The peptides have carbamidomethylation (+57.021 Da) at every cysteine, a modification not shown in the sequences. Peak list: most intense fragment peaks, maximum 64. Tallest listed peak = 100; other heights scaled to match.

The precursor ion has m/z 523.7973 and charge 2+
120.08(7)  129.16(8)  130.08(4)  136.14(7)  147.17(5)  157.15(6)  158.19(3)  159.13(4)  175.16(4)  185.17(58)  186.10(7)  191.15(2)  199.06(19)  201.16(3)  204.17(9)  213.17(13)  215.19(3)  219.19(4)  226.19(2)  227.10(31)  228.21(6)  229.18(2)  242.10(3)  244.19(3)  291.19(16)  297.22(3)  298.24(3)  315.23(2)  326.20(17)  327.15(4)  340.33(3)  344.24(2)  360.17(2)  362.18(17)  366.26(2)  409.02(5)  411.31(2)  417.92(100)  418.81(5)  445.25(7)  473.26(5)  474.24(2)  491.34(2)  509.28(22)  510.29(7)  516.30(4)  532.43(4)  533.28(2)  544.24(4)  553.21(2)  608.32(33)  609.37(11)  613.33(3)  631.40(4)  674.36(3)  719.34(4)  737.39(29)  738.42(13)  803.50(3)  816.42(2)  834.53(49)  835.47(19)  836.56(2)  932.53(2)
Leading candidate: VLPEVFASGK (secure, 99%)
Formula: C49H79N11O14 | Mass error: -0.7 ppm | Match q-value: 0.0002 | Source protein: Putative outer membrane porin protein NmpC (nmpC, P21420) | Position in protein: 227-236 | Organism: Escherichia coli | Neutral mass: 1045.580 Da | Stretches of unproven order: V1-L2
Ions assigned:
120.08(7)[immonium F]  129.16(8)[y1-H2O]  130.08(4)[?]  136.14(7)[?]  147.17(5)[y1]  157.15(6)[?]  158.19(3)[?]  159.13(4)[?]  175.16(4)[?]  185.17(58)[a2]  186.10(7)[?]  191.15(2)[?]  199.06(19)[?]  201.16(3)[?]  204.17(9)[y2]  213.17(13)[b2]  215.19(3)[?]  219.19(4)[?]  226.19(2)[?]  227.10(31)[?]  228.21(6)[?]  229.18(2)[?]  242.10(3)[?]  244.19(3)[?]  291.19(16)[y3]  297.22(3)[?]  298.24(3)[?]  315.23(2)[?]  326.20(17)[?]  327.15(4)[?]  340.33(3)[?]  344.24(2)[y4-H2O]  360.17(2)[?]  362.18(17)[y4]  366.26(2)[?]  409.02(5)[?]  411.31(2)[a4]  417.92(100)[y8^2]  418.81(5)[?]  445.25(7)[?]  473.26(5)[?]  474.24(2)[?]  491.34(2)[y5-H2O]  509.28(22)[y5]  510.29(7)[?]  516.30(4)[?]  532.43(4)[?]  533.28(2)[?]  544.24(4)[?]  553.21(2)[?]  608.32(33)[y6]  609.37(11)[y6 isotope]  613.33(3)[?]  631.40(4)[?]  674.36(3)[?]  719.34(4)[y7-H2O]  737.39(29)[y7]  738.42(13)[?]  803.50(3)[?]  816.42(2)[y8-H2O]  834.53(49)[y8]  835.47(19)[y8 isotope]  836.56(2)[?]  932.53(2)[?]

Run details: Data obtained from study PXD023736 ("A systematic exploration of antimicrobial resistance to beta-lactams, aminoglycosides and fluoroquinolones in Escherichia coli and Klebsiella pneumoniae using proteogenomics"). The sample analysed here came from Escherichia coli. The sample: material: cell pellet; medium: Mueller-Hinton II broth; time: overnight culture. Digestion was done with trypsin. Note that the data were acquired on Orbitrap Fusion Lumos with HCD fragmentation. Fragment tolerance: 0.5 m/z.